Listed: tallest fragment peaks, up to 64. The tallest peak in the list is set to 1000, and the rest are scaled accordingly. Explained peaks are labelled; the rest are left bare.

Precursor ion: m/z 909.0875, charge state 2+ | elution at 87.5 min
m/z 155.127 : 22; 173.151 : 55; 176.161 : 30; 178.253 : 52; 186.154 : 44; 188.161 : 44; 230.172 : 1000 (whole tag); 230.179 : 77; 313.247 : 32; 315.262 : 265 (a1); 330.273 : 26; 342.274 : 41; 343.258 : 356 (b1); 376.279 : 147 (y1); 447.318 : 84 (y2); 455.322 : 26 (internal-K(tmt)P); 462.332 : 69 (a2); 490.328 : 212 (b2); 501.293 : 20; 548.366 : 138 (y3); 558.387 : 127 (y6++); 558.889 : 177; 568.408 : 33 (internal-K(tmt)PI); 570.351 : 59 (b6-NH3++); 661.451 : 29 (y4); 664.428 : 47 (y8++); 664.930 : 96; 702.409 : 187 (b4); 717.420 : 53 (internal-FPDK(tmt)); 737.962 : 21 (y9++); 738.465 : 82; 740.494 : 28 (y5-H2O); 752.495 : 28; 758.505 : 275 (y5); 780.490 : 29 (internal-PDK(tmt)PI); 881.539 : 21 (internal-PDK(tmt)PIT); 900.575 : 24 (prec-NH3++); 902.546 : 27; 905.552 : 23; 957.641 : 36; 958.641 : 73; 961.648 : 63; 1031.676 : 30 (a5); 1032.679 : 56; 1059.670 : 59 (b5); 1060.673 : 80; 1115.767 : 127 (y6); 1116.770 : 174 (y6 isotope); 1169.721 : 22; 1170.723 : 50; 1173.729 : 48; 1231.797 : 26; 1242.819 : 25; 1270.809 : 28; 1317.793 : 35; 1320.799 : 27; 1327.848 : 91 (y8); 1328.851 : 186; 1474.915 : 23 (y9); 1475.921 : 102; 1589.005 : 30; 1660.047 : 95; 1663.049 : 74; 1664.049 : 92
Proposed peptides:
- (tmt)-IFPDK(tmt)PITAK(tmt): near certain, 99%
Formula: C78[13C]12H148N15[15N]3O20 | Monoisotopic mass: 1816.1431 Da | Precursor error: +9.5 ppm | Share of listed intensity explained: 65% | Bonds covered: 8 of 9 | From protein: Large ribosomal subunit protein uL16 (rplP, B8G1X3) | Location: 68-77 | Protein's organism: Desulfitobacterium hafniense | Precursor neutral mass: 1816.160 Da | Order not shown by the fragments: P3-D4

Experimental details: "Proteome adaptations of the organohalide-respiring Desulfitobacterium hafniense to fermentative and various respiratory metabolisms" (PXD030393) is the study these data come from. The specimen is from Desulfitobacterium hafniense DCB-2. Sample details: strain: DCB-2; material: cells; extract: OFF-Gel peptide fraction; fraction: 11. Proteolytic enzyme: trypsin. Spectra from Orbitrap Fusion Lumos, fragmentation method HCD.